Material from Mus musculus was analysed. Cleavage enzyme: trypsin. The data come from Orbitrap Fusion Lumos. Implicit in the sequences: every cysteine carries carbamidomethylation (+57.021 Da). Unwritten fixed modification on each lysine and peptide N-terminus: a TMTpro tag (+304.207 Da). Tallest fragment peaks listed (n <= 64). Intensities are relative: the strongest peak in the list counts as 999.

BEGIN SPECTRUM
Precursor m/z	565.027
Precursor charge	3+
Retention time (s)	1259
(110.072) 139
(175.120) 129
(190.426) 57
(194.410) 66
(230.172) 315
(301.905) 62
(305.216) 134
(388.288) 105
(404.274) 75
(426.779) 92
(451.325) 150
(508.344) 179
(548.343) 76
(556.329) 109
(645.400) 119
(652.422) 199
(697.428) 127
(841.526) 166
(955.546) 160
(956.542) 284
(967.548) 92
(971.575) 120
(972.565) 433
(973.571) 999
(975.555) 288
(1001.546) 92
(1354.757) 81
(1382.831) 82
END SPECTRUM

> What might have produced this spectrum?
KDPVHGK
P(correct): 98%
Alternatives: none found

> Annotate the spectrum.
y1 = 451.325, y2 = 508.344, y3 = 645.400, y5 = 841.526, y6 = 956.542, b2++ = 426.779, Imm-H = 110.072, intact tag = 305.216

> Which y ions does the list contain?
y1, y2, y3, y5 and y6.